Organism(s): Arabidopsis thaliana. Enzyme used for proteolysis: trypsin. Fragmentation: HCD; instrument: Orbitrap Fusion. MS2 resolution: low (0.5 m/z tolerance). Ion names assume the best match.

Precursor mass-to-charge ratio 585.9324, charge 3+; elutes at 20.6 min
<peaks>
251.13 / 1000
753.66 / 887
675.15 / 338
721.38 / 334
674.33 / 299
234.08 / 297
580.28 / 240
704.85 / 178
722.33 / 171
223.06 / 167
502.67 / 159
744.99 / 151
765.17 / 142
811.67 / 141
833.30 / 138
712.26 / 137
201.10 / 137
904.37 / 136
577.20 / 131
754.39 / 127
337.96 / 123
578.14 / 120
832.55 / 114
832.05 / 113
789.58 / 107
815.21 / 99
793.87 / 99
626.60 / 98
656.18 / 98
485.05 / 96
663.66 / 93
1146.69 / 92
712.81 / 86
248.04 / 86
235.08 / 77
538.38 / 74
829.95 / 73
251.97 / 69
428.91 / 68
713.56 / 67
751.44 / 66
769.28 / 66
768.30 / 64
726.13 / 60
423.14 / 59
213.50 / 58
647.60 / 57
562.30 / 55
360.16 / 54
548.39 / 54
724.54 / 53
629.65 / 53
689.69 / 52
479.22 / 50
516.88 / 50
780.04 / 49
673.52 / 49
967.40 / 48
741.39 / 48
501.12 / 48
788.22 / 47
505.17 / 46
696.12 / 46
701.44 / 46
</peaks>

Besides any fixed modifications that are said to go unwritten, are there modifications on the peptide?
Yes. To be listed: oxidation on M5.

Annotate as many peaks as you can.
248.04 y2 +TK
577.20 y5 +EAE
674.33 y6 +P
904.37 y8 +DD
516.88 y9^2+ +K
704.85 y12^2+ +DM[Oxidation]N
753.66 y13^2+ +P
502.67 y13^3+
251.13 b2 +LH
967.40 b8
360.16 y3-NH3
223.06 a2 or b4-H2O^2+
580.28 precursor-H2O^3+

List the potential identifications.
LHPDM[Oxidation]NKDDPEAETK (0.99)

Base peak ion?
m/z 251.13 represents b2, namely the first 2 residues (LH), charge 1+.

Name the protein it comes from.
Chaperone protein dnaJ GFA2, mitochondrial (GFA2, Q8GWW8), residues 121 to 135 (shared; other genes: 1).